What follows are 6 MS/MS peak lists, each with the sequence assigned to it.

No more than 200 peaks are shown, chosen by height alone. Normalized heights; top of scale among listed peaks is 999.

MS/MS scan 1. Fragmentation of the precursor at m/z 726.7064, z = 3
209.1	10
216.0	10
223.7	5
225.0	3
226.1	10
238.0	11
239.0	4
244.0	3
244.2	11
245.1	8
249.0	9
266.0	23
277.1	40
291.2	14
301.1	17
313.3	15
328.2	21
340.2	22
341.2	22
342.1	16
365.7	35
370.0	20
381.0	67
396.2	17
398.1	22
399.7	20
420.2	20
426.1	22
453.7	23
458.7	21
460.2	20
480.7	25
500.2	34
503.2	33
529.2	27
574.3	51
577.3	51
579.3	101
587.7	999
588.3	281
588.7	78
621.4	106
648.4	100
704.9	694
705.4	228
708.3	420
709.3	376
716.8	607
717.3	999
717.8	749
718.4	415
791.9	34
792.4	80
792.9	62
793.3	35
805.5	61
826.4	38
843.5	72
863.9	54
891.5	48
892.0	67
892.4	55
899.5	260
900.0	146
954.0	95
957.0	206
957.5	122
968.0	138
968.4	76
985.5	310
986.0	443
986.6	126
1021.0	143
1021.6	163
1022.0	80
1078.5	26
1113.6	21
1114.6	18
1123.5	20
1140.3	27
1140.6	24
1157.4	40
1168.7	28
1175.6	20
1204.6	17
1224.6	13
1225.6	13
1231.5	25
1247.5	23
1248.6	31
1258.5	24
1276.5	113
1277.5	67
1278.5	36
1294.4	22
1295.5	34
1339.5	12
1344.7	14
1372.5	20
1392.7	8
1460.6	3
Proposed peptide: HAGDLTPEEAHQLLREHPK - 0.90
PTMs: none; Cleavages seen: 5 of 18; Protein: Sulfurtransferase (BAE27_04055, A0A1E7YTZ9); Taxon: Acidithiobacillus caldus
Interpreted peaks: y9^2+ (579.3); y16^2+ (957.0); y17^2+ (985.5); y18^2+ (1021.0); b3 (266.0); b10 (1021.6); b17^2+ (968.0); y5-18 (648.4); b6-18 (577.3); y15^2+ or b16^2+ (899.5)

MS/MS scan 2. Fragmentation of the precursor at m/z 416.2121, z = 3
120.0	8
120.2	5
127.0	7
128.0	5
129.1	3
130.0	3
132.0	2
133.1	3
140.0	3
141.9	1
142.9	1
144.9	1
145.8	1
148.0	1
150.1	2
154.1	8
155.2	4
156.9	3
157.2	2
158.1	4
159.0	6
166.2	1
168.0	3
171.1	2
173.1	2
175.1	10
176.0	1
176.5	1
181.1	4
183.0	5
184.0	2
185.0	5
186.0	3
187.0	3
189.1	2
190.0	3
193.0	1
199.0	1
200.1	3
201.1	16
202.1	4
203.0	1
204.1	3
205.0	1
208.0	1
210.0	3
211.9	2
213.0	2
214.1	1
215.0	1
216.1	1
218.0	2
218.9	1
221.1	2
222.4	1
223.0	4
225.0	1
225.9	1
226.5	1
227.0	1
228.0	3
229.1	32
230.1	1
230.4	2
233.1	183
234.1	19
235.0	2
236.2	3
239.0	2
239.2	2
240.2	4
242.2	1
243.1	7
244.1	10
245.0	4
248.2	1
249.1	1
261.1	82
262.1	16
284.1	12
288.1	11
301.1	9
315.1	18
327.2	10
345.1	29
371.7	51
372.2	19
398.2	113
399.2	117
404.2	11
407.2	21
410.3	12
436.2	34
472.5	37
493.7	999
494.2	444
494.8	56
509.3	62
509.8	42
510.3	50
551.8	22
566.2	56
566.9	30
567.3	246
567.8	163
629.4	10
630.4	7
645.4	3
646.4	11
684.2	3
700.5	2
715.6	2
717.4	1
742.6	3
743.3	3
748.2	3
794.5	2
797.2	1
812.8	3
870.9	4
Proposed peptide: LFDELGPHYR - 0.99
PTMs: none; Cleavages seen: 4 of 9; Protein: Large ribosomal subunit protein bL17 (rplQ, A0A1E7YTW0); Taxon: Acidithiobacillus caldus
Interpreted peaks: y6^2+ (371.7); y7^2+ (436.2); y8^2+ (493.7); y9^2+ (567.3); b2 (261.1); a2 (233.1)

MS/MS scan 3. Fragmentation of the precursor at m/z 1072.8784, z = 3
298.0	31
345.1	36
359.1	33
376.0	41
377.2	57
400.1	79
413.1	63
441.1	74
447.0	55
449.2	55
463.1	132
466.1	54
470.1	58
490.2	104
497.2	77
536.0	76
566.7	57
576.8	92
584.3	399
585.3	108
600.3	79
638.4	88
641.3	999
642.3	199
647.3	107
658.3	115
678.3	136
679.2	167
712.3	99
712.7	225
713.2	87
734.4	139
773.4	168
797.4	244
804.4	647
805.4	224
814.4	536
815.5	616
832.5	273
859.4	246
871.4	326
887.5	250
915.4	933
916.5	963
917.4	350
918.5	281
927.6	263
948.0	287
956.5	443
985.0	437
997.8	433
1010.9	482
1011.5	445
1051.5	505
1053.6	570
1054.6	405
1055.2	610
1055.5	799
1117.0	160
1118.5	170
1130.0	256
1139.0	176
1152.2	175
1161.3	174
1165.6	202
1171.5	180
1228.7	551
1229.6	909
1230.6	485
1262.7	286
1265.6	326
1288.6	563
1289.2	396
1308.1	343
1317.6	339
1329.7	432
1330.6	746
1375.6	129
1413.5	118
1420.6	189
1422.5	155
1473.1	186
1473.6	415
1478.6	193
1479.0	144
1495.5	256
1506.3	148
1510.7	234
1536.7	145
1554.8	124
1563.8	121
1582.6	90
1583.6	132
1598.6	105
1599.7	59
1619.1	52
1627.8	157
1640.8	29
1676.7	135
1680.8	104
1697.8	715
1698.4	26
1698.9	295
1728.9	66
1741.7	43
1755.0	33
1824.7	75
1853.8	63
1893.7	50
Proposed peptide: STTSVNLALALAQEGAAVGMLDADIYGPSQPR - 0.90
PTMs: none; Cleavages seen: 10 of 31
Interpreted peaks: y3 (400.1); y5 (584.3); y6 (641.3); y7 (804.4); y22^2+ (1130.0); y23^2+ (1165.6); y28^2+ (1420.6); b4 (377.2); b9 (887.5); b18 (1697.8); b19 (1755.0); b26^2+ (1288.6); b27^2+ (1317.6); b30^2+ (1473.6); y4-17 (470.1); b4-18 (359.1); b11-18 (1053.6); b27-18^2+ (1308.1); y5 isotope (585.3); y6 isotope (642.3); y7 isotope (805.4); b11-18 isotope (1054.6)

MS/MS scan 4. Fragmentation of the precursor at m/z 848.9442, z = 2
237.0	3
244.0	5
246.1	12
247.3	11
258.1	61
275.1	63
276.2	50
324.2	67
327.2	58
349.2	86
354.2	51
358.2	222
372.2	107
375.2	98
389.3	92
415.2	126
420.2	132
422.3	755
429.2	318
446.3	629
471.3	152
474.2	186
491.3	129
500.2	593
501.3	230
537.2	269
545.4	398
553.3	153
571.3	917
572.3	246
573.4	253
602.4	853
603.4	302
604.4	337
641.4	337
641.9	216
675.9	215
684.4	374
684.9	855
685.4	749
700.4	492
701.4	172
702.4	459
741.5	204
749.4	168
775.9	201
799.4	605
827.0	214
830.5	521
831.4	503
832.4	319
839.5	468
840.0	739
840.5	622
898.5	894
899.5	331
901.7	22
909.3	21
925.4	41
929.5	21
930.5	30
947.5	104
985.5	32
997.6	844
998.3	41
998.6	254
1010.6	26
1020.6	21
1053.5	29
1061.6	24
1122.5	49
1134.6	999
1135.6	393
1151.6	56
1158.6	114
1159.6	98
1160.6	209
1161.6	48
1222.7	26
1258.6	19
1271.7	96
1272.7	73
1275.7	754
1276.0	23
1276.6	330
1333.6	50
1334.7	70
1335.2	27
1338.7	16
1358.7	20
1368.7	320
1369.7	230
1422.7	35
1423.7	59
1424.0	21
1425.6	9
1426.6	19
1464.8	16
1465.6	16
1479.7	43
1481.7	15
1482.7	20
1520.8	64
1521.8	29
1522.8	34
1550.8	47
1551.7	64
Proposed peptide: TNLPHHVVVYDFGAK - 0.99
PTMs: none; Cleavages seen: 12 of 14; Protein: Carbamoyl phosphate synthase small chain (carA, A0A1E7YUC1); Taxon: Acidithiobacillus caldus
Interpreted peaks: y3 (275.1); y4 (422.3); y5 (537.2); y7 (799.4); y8 (898.5); y9 (997.6); y10 (1134.6); y11 (1271.7); y12 (1368.7); y12^2+ (684.9); y13^2+ (741.5); b10 (1160.6); b11 (1275.7); b12 (1422.7); b13 (1479.7); b14 (1550.8); b14^2+ (775.9); y3-17 (258.1); y12-18^2+ (675.9); y13-17 (1464.8); b5-18 (545.4); a14 (1522.8); y6 or b6 (700.4); prec-18^2+ (840.0); y8 isotope (899.5); y10 isotope (1135.6); b10 isotope (1161.6); y11 isotope (1272.7); y12 isotope (1369.7); y13-17 isotope (1465.6)

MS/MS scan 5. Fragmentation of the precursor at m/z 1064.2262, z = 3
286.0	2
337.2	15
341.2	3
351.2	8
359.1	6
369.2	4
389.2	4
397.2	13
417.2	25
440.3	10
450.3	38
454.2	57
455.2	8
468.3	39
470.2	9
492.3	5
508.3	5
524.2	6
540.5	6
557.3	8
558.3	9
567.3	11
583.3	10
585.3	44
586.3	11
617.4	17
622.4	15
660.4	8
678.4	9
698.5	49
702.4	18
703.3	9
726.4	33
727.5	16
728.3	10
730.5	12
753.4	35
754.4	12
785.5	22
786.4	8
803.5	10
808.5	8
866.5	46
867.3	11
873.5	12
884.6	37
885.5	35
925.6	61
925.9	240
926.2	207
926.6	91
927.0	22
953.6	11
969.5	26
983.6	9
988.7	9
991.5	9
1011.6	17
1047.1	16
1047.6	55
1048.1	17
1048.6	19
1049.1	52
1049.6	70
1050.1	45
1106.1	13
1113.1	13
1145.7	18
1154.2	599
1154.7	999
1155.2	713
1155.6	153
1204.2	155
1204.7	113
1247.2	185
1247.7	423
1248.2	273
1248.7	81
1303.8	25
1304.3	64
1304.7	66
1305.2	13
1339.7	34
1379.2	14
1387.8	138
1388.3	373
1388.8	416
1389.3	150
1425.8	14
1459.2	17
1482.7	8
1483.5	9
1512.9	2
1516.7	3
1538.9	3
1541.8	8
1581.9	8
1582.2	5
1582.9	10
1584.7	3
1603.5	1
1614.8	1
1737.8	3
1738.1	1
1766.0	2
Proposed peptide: DLGMPAISVPLPGQFLVDDRMIVPPAADGAK - 0.90
PTMs: none; Cleavages seen: 10 of 30; Protein: Aconitate hydratase A (BAE27_13930, A0A1E7YSY6); Taxon: Acidithiobacillus caldus
Interpreted peaks: y8 (726.4); y20^2+ (1049.1); y22^2+ (1154.2); y24^2+ (1247.2); y25^2+ (1303.8); y26^2+ (1339.7); y27^2+ (1387.8); y27^3+ (925.6); y28^3+ (969.5); b4 (417.2); b6 (585.3); b7 (698.5); b8 (785.5); b9 (884.6); b18^2+ (926.2); b9-18 (866.5); b15-18^2+ (753.4); b6 isotope (586.3); y8 isotope (727.5); b8 isotope (786.4)

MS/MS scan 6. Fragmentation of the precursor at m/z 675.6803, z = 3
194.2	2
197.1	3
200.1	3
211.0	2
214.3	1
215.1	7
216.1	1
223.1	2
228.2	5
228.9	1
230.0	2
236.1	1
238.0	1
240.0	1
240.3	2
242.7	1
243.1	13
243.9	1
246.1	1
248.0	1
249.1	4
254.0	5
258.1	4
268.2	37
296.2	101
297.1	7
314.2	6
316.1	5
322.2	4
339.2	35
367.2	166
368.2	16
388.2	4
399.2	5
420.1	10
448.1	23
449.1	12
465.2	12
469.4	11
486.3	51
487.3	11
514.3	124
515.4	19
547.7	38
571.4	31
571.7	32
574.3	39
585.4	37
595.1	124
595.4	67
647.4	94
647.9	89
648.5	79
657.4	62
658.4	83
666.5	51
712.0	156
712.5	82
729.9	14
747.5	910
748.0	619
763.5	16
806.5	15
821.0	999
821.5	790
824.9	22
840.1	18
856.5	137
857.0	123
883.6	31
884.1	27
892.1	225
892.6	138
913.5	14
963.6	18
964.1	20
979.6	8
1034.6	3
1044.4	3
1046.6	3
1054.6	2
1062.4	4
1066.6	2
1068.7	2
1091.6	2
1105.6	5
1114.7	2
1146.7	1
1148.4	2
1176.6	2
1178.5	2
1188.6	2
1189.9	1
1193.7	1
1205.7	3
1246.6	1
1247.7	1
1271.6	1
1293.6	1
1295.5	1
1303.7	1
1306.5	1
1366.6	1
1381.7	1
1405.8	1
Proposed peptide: ELAAFAQFASDLDEITRK - 0.90
PTMs: none; Cleavages seen: 7 of 17; Protein: ATP synthase subunit alpha (atpA, A0A1E7YX58); Taxon: Acidithiobacillus caldus
Interpreted peaks: y10^2+ (574.3); y11^2+ (647.9); y12^2+ (712.0); y13^2+ (747.5); y14^2+ (821.0); y14^3+ (547.7); y15^3+ (571.7); y16^2+ (892.1); y16^3+ (595.1); b3-18 (296.2); b4-18 (367.2); b5-18 (514.3); b6-18 (585.4); y15^2+ or y7-18 (856.5); b4-18 isotope (368.2); b5-18 isotope (515.4)

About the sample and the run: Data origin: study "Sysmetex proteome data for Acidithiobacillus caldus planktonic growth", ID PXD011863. The sample was obtained from Acidithiobacillus caldus. Part of a biomining project studying planktonic and mineral-attached (biofilm) cells of acidophilic bacteria during chalcopyrite bioleaching, alone or in combinations and inoculation orders. This dataset holds proteomes of planktonic Acidithiobacillus caldus cells. Proteins were subjected to digestion with trypsin. The peptides were measured on LTQ Orbitrap Elite. Fragment m/z values are accurate only to about 0.5.